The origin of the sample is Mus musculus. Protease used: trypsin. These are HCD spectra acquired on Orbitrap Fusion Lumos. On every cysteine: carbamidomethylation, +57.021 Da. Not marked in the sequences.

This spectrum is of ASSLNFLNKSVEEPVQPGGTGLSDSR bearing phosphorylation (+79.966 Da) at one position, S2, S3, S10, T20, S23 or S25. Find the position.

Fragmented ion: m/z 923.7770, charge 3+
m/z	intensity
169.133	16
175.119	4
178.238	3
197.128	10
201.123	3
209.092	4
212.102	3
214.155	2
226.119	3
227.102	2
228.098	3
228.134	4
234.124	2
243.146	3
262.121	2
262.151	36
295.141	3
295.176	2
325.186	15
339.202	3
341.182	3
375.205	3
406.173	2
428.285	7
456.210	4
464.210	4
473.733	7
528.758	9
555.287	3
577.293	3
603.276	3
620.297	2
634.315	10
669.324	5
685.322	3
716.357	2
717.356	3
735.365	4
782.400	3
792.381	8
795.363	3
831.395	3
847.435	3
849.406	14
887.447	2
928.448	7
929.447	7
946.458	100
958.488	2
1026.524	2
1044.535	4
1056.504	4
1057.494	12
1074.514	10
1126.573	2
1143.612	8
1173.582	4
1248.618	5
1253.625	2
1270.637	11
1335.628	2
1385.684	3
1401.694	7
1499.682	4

The assignment to S10 agrees with b6 at 620.297 and b8 at 847.435, while the assignment to S3 does not. b6 at 620.297 and b8 at 847.435: consistent with S10, not with S2. S10 accounts for y9 at 849.406, y10 at 946.458 and y13 at 1270.637, which T20 cannot do. The site turns out to be S10: ASSLNFLNKS(+79.97)VEEPVQPGGTGLSDSR.

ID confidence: high
Annotated peaks: 175.119 y1 | 262.151 y2 | 464.210 y4 | 577.293 y5 | 634.315 y6 | 735.365 y7 | 792.381 y8 | 849.406 y9 | 946.458 y10 | 473.733 y10++ | 1074.514 y11 | 1173.582 y12 | 1270.637 y13 | 620.297 b6 | 847.435 b8 | 1499.682 b13 | 717.356 y7-H2O | 831.395 y9-H2O | 928.448 y10-H2O | 1056.504 y11-H2O | 1057.494 y11-NH3 | 528.758 y11-H2O++ | 1026.524 y20-H3PO4++ | 228.098 b3-H2O | 341.182 b4-H2O | 456.210 b5-NH3 | 603.276 b6-NH3 | 716.357 b7-NH3 | 1143.612 b11-H3PO4 | 1401.694 b13-H3PO4 | 169.133 internal-PV-CO | 197.128 internal-PV | 201.123 internal-SL | 209.092 internal-EP-H2O | 212.102 internal-PGG | 226.119 internal-QP | 227.102 internal-EP | 228.134 internal-LN | 234.124 internal-NF-CO | 243.146 internal-NK | 262.121 internal-NF | 325.186 internal-PVQ | 375.205 internal-LNF | 929.447 y10-H2O isotope